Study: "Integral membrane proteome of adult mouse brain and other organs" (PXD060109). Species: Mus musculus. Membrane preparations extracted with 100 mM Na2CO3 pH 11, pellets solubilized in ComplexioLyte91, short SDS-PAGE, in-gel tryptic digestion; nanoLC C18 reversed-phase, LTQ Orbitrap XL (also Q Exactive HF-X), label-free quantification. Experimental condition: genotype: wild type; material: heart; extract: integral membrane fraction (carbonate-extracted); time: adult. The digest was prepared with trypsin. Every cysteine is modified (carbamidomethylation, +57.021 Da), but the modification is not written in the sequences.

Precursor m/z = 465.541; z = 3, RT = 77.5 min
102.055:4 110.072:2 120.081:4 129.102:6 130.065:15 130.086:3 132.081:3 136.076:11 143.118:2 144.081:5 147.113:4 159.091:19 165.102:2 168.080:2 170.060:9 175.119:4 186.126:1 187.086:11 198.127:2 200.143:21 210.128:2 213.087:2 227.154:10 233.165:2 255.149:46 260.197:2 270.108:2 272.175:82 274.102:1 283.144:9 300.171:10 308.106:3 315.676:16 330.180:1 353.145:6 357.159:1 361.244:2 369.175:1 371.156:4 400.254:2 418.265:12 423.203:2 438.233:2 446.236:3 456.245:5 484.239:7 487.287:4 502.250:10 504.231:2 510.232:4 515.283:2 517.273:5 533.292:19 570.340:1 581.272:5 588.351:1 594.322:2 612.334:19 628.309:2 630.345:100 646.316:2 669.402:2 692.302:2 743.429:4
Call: FCLTYEASM[Oxidation]TR
Estimated probability: 0.90
Precursor neutral mass: 1393.601 Da
Interpreted peaks: 175.119 y1 | 423.203 y3 | 510.232 y4 | 581.272 y5 | 308.106 b2 | 446.236 y4-CH4SO | 517.273 y5-CH4SO | 646.316 y6-CH4SO | 692.302 y6-H2O | 504.231 b4-H2O | 102.055 Imm-E | 120.081 Imm-F | 136.076 Imm-Y